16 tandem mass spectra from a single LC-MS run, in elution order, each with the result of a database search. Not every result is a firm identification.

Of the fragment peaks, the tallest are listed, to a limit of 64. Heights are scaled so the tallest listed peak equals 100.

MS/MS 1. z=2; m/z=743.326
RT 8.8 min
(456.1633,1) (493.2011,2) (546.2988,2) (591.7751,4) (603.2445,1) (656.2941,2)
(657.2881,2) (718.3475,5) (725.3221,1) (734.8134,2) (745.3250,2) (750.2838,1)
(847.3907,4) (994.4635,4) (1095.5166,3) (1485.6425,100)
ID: SSESTFEGDNERK
Estimated confidence: near certain, 99%
Molecular formula: C59H92N18O27
Peaks accounted for:
  546.2988 y4
  591.7751 y10++
  656.2941 y11++
  718.3475 y6
  734.8134 p-NH3++
  847.3907 y7
  994.4635 y8
  1095.5166 y9
  1485.6425 p

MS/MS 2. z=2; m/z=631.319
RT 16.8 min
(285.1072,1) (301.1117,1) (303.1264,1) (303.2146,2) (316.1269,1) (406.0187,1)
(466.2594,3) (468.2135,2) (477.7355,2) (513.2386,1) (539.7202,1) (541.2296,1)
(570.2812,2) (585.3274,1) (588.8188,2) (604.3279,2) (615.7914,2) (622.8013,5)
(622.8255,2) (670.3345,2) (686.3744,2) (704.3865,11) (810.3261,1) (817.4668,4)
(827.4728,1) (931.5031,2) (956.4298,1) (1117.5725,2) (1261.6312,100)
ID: SGGENITWNRK
Estimated confidence: near certain, 99%
Molecular formula: C53H84N18O18
Protein: SusC-like TonB-dependent receptor (Fjoh_0403, A5FMY7)
Species: Flavobacterium johnsoniae
Peaks accounted for:
  301.1117 internal GEN
  303.2146 y2
  466.2594 y7++
  541.2296 b6-NH3
  585.3274 y4-H2O
  622.8013 p-NH3++
  686.3744 y5-H2O
  704.3865 y5
  817.4668 y6
  931.5031 y7
  1117.5725 y9
  1261.6312 p

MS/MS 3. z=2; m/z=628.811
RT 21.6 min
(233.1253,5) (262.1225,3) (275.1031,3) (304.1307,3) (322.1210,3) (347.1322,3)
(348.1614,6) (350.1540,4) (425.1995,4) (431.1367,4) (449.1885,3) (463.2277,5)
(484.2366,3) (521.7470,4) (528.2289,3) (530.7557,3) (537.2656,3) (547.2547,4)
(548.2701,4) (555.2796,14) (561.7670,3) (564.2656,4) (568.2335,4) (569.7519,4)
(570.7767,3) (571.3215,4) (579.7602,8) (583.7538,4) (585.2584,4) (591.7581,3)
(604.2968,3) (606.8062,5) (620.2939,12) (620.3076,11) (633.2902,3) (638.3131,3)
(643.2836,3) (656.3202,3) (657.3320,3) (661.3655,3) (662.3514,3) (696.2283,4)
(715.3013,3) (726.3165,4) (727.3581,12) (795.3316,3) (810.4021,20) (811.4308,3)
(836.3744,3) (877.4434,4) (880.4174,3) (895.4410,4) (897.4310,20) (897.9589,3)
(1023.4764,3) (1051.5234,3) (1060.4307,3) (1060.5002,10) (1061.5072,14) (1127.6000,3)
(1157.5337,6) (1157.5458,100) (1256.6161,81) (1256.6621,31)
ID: VPYST[Dehydrated]ATGYTSK
Estimated confidence: likely, 70%
Could also be: VPYSTAT[Dehydrated]GYTSK (long shot, 15%)
The site of the modification is ambiguous.
Protein: SusC-like TonB-dependent receptor (Fjoh_0403, A5FMY7)
Species: Flavobacterium johnsoniae
Peaks accounted for for the first candidate:
  521.7470 y10-H2O++
  530.7557 y10++
  537.2656 y5-H2O
  555.2796 y5
  620.2939 p-NH3++
  638.3131 y6-H2O
  656.3202 y6
  727.3581 y7
  810.4021 y8
  880.4174 y9-NH3
  897.4310 y9
  1023.4764 b10
  1060.5002 y10
  1157.5458 y11
  1256.6161 p

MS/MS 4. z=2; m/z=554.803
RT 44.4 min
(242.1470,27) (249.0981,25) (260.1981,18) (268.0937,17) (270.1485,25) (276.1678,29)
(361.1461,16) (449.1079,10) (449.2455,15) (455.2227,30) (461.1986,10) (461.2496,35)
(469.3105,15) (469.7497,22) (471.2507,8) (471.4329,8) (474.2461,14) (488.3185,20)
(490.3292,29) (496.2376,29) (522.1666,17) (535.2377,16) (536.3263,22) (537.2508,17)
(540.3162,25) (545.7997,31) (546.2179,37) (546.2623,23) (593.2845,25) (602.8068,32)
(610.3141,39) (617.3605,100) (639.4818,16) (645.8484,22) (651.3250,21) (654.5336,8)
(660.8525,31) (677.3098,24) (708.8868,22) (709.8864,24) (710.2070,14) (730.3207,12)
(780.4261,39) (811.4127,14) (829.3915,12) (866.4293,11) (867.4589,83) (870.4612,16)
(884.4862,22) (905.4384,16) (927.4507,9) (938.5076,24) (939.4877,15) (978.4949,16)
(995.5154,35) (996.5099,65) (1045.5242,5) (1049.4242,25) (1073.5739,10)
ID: LGASYEVLTR
Estimated confidence: near certain, 99%
Molecular formula: C49H81N13O16
Peaks accounted for:
  242.1470 b3
  276.1678 y2
  469.7497 y8++
  488.3185 y4
  545.7997 p-H2O++
  617.3605 y5
  780.4261 y6
  867.4589 y7
  978.4949 y9-NH3
  995.5154 y9

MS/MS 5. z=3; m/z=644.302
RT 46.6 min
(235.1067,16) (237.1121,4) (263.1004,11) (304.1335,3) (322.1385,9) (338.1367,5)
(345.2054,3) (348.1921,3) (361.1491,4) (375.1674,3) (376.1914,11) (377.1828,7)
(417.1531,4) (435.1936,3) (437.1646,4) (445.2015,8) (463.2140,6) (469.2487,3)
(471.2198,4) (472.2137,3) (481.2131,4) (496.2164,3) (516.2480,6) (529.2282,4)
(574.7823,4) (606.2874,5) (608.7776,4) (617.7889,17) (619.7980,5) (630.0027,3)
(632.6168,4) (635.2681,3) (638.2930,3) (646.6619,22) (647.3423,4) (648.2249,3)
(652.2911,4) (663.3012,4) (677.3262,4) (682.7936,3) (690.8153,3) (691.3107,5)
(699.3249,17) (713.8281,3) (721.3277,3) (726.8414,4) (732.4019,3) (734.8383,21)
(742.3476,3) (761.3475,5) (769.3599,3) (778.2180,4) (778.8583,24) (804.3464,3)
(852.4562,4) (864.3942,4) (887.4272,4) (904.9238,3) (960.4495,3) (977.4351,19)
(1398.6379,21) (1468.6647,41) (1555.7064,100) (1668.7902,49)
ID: DFLSAYSAVNQGHC[Carbamidomethyl]HPK
Estimated confidence: very likely, 85%
Molecular formula: C84H123N25O26S
Peaks accounted for:
  235.1067 a2
  263.1004 b2
  322.1385 internal SAY
  348.1921 a3
  376.1914 b3
  445.2015 b4-H2O
  463.2140 b4
  516.2480 b5-H2O
  608.7776 y11-H2O++
  617.7889 y11++
  638.2930 p-H2O+++
  690.8153 y12-NH3++
  691.3107 y12-NH3++ isotope
  699.3249 y12++
  734.8383 y13++
  769.3599 y14-H2O++
  977.4351 y8
  1468.6647 y13
  1555.7064 y14
  1668.7902 y15

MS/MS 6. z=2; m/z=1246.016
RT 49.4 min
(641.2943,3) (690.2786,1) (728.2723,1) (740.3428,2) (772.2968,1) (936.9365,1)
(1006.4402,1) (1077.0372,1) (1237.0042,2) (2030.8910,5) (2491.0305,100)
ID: ASGMDPETNSFGDENQAVSSYQ[Deamidated]R
Estimated confidence: long shot, 35%
Could also be: ASGMDPETNSFGDEN[Deamidated]QAVSSYQR (long shot, 5%); ASGMDPETN[Deamidated]SFGDENQAVSSYQR (long shot, 5%)
The site of the modification is ambiguous.
Peaks accounted for for the first candidate:
  641.2943 y5
  740.3428 y6
  1006.4402 y18-H2O++
  1237.0042 p-H2O++
  2491.0305 p

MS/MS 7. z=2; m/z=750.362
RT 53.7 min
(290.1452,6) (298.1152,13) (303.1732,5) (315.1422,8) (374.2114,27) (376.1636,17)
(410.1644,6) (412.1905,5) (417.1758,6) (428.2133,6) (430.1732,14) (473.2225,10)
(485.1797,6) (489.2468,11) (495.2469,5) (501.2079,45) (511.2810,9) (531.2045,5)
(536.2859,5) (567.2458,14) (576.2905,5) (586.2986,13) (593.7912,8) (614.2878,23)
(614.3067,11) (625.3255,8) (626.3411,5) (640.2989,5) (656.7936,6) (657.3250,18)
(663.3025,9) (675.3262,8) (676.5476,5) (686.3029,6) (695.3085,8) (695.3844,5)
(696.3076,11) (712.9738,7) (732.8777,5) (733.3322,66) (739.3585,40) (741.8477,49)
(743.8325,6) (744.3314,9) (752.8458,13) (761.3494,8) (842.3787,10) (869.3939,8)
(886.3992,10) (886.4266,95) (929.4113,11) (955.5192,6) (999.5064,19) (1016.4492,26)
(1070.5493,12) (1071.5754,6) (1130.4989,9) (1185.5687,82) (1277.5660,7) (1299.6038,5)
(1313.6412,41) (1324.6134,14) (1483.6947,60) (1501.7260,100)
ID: WQDAIFNNHAQR
Estimated confidence: near certain, 99%
Molecular formula: C66H94N22O19
Protein: TonB-linked outer membrane protein, SusC/RagA family (SAMN05444388_101374, A0A1M5GE35)
Species: Flavobacterium johnsoniae
Peaks accounted for:
  298.1152 b2-NH3
  303.1732 y2
  315.1422 b2
  374.2114 y3
  376.1636 internal FNN
  428.2133 internal QDAI
  430.1732 b3
  489.2468 internal IFNN
  501.2079 b4
  511.2810 y4
  586.2986 a5
  614.2878 b5
  625.3255 y5
  657.3250 y11++
  663.3025 b11++
  739.3585 y6
  741.8477 p-NH3++
  744.3314 b6-NH3
  761.3494 b6
  869.3939 y7-NH3
  886.4266 y7
  999.5064 y8
  1070.5493 y9
  1185.5687 y10
  1313.6412 y11

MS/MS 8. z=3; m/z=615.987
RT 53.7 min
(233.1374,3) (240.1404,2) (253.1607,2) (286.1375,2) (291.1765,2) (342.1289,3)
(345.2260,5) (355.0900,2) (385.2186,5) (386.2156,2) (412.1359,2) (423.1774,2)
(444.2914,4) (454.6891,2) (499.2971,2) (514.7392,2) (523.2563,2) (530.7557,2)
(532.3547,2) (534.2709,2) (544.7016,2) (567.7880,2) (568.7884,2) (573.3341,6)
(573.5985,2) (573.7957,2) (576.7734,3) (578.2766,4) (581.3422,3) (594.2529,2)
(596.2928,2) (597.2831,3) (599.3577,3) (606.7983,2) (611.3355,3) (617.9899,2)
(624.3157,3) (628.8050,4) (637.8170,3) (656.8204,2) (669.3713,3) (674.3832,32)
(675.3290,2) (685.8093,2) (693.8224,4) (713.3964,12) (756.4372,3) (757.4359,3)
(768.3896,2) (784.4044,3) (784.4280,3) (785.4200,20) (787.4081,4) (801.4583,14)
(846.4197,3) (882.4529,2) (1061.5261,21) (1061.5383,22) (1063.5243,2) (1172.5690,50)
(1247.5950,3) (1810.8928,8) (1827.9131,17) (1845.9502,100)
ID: RLDITNANYQ[Ammonia-loss]TEVLGR
Estimated confidence: likely, 75%
Peaks accounted for:
  291.1765 b5-H2O++
  342.1289 internal Q[Ammonia-loss]TE
  345.2260 y3
  385.2186 b3
  444.2914 y4
  523.2563 y9-NH3++
  573.3341 y5
  578.2766 b10-NH3++
  581.3422 b5-H2O
  599.3577 b5
  624.3157 y11++
  628.8050 b11-NH3++
  674.3832 y6
  713.3964 b6
  756.4372 a7
  768.3896 y7-NH3
  784.4280 b7
  785.4200 y7
  1061.5383 b9
  1172.5690 b10
  1247.5950 y11
  1845.9502 p

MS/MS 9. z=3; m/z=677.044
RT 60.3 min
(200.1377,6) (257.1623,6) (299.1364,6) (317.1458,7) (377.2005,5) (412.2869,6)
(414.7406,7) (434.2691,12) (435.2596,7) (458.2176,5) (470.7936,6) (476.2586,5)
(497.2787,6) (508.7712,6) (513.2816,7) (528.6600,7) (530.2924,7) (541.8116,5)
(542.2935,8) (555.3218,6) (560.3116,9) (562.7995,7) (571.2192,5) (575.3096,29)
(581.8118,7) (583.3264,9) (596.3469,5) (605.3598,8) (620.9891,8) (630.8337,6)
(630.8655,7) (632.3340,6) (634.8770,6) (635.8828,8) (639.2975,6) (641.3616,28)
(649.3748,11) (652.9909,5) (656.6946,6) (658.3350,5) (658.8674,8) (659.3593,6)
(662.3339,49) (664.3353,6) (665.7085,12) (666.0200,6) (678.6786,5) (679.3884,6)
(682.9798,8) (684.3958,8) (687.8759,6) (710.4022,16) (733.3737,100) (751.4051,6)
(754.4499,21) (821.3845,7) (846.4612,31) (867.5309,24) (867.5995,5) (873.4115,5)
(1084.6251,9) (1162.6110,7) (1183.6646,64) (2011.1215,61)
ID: AKGGQ[Deamidated]VVLLTNTLASPTTEK
Estimated confidence: very likely, 95%
Molecular formula: C88H153N23O31
Protein: 4Fe-4S ferredoxin, iron-sulfur binding domain protein (Fjoh_1635, A5FJF2)
Species: Flavobacterium johnsoniae
Peaks accounted for:
  200.1377 b2
  257.1623 b3
  299.1364 internal TNT-H2O
  317.1458 internal TNT
  377.2005 y3
  434.2691 b9++
  541.8116 b11++
  542.2935 b6
  575.3096 y5
  581.8118 y11++
  583.3264 b12-H2O++
  641.3616 b7
  662.3339 y6
  684.3958 b14++
  733.3737 y7
  754.4499 b8
  846.4612 y8
  867.5309 b9
  1162.6110 y11
  1183.6646 b12

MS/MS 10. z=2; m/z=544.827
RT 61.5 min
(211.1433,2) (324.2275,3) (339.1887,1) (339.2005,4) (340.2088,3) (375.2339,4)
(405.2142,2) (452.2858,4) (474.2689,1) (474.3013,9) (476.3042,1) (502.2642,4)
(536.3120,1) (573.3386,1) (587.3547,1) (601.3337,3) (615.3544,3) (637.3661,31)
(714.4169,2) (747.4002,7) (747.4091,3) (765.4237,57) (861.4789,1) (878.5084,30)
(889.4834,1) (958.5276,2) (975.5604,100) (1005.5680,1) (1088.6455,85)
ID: IPIQYVLSR
Estimated confidence: near certain, 99%
Molecular formula: C51H85N13O13
Protein: Kappa-casein (CSN3, P02668)
Species: Bos taurus
Peaks accounted for:
  211.1433 b2
  324.2275 b3
  339.2005 internal PIQ
  375.2339 y3
  405.2142 internal IQY
  452.2858 b4
  474.3013 y4
  502.2642 internal PIQY
  536.3120 p-NH3++
  587.3547 a5
  601.3337 internal PIQYV
  615.3544 b5
  637.3661 y5
  714.4169 b6
  747.4091 y6-H2O
  765.4237 y6
  861.4789 y7-NH3
  878.5084 y7
  958.5276 y8-NH3
  975.5604 y8
  1088.6455 p

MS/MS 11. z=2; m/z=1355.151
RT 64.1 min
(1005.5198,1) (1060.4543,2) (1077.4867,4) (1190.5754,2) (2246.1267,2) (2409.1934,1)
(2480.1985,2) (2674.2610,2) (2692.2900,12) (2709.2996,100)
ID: DNAYGTNDLILNTQGNTTSNNEVLK
Estimated confidence: very likely, 90%
Molecular formula: C112H181N33O45
Protein: Copper-binding protein MbnP-like domain-containing protein (SAMN05444388_102587, A0A1M5JL08)
Species: Flavobacterium johnsoniae
Peaks accounted for:
  1005.5198 y9
  1060.4543 b10-NH3
  1077.4867 b10
  1190.5754 b11
  2246.1267 y21
  2409.1934 y22
  2709.2996 p

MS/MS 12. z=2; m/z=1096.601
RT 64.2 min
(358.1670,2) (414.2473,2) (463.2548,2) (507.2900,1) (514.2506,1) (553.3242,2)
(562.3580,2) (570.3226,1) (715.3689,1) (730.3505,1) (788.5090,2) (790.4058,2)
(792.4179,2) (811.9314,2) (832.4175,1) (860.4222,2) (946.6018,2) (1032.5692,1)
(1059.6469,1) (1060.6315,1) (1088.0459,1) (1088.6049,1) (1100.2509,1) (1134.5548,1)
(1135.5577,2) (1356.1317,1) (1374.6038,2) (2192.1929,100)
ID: GAAASVLYGSQGAN[Deamidated]GVILLSSKK
Estimated confidence: likely, 70%
Could also be: GAAASVLYGSQ[Deamidated]GANGVILLSSKK (long shot, 5%)
The site of the modification is ambiguous.
Peaks accounted for for the first candidate:
  358.1670 b5
  562.3580 y5
  570.3226 b7
  715.3689 b8-H2O
  788.5090 y7
  790.4058 b9
  811.9314 y16++
  1032.5692 y21++
  1059.6469 y10
  2192.1929 p

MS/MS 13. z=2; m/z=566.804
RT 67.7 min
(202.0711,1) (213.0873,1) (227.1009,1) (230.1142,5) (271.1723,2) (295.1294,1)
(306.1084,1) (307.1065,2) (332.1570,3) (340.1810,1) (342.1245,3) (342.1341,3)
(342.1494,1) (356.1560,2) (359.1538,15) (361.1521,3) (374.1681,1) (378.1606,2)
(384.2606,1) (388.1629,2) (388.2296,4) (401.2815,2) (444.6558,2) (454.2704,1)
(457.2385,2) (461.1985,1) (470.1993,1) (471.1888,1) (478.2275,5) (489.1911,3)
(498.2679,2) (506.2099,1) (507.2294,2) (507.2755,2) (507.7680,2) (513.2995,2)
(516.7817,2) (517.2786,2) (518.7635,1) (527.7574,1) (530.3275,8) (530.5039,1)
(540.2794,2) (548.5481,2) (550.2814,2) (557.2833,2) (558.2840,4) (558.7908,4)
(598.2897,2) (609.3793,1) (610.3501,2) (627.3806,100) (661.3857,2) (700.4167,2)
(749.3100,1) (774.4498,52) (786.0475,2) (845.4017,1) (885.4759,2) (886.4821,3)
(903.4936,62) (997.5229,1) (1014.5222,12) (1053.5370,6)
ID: TQEFPEILR
Estimated confidence: near certain, 99%
Molecular formula: C51H81N13O16
Peaks accounted for:
  213.0873 b2-NH3
  227.1009 internal PE
  230.1142 b2
  271.1723 y2-NH3
  342.1341 b3-NH3
  359.1538 b3
  374.1681 internal EFP
  384.2606 y3-NH3
  401.2815 y3
  489.1911 b4-NH3
  507.2755 y8-H2O++
  507.7680 y8-NH3++
  513.2995 y4-NH3
  530.3275 y4
  558.2840 p-NH3++
  558.7908 p-NH3++ isotope
  609.3793 y5-H2O
  610.3501 y5-NH3
  627.3806 y5
  774.4498 y6
  845.4017 b7
  885.4759 y7-H2O
  903.4936 y7
  1014.5222 y8-NH3

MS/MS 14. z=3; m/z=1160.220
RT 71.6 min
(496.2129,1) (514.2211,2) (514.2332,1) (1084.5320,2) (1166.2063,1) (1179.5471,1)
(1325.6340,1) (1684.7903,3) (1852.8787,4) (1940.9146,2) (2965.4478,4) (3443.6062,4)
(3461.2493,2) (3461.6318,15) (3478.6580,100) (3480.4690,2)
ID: NNPSTPAFTNT[Dehydrated]TPTLSPAPSTDLTNANQFAYSR
Estimated confidence: long shot, 10%
Could also be: NNPSTPAFT[Dehydrated]NTTPTLSPAPSTDLTNANQFAYSR (long shot, 10%); NNPSTPAFTNTT[Dehydrated]PTLSPAPSTDLTNANQFAYSR (long shot, 10%); NNPSTPAFTNTTPT[Dehydrated]LSPAPSTDLTNANQFAYSR (long shot, 10%)
The site of the modification is ambiguous.
Peaks accounted for for the first candidate:
  496.2129 b5-H2O
  514.2211 b5
  1325.6340 b13
  1684.7903 y15
  1852.8787 y17
  2965.4478 y28
  3478.6580 p

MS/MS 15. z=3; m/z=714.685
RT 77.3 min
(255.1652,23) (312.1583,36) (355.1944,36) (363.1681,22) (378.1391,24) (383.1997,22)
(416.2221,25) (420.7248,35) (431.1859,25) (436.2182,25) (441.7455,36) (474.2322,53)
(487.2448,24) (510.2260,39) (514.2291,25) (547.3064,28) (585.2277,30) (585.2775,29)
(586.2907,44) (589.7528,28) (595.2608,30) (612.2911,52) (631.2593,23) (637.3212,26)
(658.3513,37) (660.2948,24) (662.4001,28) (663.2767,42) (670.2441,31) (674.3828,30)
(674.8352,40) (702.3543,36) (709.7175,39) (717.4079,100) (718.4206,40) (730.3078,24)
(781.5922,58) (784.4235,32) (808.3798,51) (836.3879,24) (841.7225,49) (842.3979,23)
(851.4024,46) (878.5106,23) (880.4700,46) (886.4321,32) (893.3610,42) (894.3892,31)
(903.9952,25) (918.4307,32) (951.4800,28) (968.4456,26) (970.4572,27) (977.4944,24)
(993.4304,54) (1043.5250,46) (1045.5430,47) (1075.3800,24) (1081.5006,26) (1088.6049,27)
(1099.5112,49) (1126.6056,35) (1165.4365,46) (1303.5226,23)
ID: GN[Deamidated]VVTNPGDLMYYGIDATIK
Estimated confidence: toss-up, 45%
Could also be: GNVVTN[Deamidated]PGDLMYYGIDATIK (long shot, 35%)
The site of the modification is ambiguous.
Peaks accounted for for the first candidate:
  547.3064 y5
  586.2907 b6
  717.4079 y7
  880.4700 y8
  886.4321 y16++
  1043.5250 y9
  1081.5006 b11-H2O
  1099.5112 b11

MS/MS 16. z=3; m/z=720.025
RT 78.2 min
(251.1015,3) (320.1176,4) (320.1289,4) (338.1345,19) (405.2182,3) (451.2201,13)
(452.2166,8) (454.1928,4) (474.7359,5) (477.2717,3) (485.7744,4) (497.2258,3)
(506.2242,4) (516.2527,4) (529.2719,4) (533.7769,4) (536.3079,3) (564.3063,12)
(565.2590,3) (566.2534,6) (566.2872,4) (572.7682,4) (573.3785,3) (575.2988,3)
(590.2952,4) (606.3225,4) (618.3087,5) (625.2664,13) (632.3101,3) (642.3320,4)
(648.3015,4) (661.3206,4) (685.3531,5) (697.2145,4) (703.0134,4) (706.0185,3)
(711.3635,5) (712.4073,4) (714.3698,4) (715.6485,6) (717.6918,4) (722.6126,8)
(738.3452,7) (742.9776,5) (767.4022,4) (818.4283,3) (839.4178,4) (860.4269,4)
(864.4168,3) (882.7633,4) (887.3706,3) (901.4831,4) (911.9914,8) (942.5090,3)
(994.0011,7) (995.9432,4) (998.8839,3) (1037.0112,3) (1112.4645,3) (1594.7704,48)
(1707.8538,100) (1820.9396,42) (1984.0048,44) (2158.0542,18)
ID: SSYILNRPFDQVIEMMSK
Estimated confidence: likely, 80%
Peaks accounted for:
  251.1015 internal SY
  320.1289 b3-H2O
  338.1345 b3
  451.2201 b4
  474.7359 y8-NH3++
  477.2717 internal SYIL
  516.2527 internal RPFD
  536.3079 a5
  564.3063 b5
  625.2664 y5
  661.3206 b11++
  738.3452 y6
  767.4022 b13++
  1594.7704 y13
  1707.8538 y14
  1820.9396 y15
  1984.0048 y16
  2158.0542 p

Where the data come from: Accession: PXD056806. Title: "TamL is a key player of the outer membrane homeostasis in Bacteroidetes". The sample analysed here came from Flavobacterium johnsoniae. Outer membrane or OMV proteins digested by FASP with trypsin; nanoLC (C18 Aurora 25 cm, 60 min gradient) on timsTOF Pro with DDA-PASEF. Experimental condition: medium: CYE medium. Protease for the digest: trypsin. The experiment used timsTOF Pro as its mass spectrometer.